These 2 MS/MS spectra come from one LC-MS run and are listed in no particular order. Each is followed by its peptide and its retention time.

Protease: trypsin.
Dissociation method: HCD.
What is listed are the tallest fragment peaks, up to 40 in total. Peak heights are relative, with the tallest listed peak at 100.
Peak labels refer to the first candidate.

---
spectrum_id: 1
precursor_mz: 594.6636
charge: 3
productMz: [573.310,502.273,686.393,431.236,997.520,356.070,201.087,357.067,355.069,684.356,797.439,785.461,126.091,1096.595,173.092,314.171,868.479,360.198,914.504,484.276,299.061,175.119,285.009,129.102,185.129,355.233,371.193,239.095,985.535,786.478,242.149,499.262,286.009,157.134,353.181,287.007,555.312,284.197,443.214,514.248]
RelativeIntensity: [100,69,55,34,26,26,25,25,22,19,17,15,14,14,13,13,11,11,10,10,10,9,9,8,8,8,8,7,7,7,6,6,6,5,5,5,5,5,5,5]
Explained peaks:
ion	m/z
y1	175.12
y3	360.20
y4	431.24
y5	502.27
y6	573.31
y7	686.39
y8	785.46
y9	914.50
y10	985.54
b2	201.09
b3	314.17
b4	443.21
b5	514.25
b6	684.36
b7	797.44
b8	868.48
b9	997.52
b9²⁺	499.26
b10	1096.60
a2	173.09
internal LA-CO	157.13
internal LA	185.13
internal AK[Acetyl]	242.15
internal K[Acetyl]L	284.20
internal EAK[Acetyl]-H2O	353.18
internal AK[Acetyl]L	355.23
internal EAK[Acetyl]	371.19
internal LEAK[Acetyl]	484.28
imm K(ac)-NH3	126.09
What it could be: {"AELEAK[Acetyl]LAEVLAAANAR": 0.90}
Elution time: 60.9 minutes

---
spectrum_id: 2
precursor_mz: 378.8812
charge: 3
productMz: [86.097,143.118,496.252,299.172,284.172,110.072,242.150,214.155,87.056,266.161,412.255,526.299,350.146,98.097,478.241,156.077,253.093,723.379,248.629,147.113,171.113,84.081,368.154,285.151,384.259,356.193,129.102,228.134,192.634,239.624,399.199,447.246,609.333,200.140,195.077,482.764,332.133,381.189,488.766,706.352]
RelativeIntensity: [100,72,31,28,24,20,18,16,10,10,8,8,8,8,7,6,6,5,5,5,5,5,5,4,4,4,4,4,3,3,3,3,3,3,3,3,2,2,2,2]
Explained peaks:
ion	m/z
y1	147.11
y2	284.17
y3	399.20
y4	496.25
y4²⁺	248.63
y5	609.33
y6	723.38
y8²⁺	447.25
y9²⁺	482.76
b1	171.11
b2	242.15
b3	299.17
b4	412.26
b5	526.30
y1-H2O	129.10
y2-H2O	266.16
y3-H2O	381.19
y4-H2O	478.24
y4-H2O²⁺	239.62
y6-NH3	706.35
a1	143.12
a2	214.16
a4	384.26
internal IN-CO	200.14
internal IN	228.13
internal DH	253.09
internal PDH	350.15
internal AGIN	356.19
imm K-NH3	84.08
imm L/I	86.10
imm N	87.06
imm H	110.07
What it could be: {"[Carbamidomethyl]-IAGINIPDHK": 0.90}
Elution time: 24.6 minutes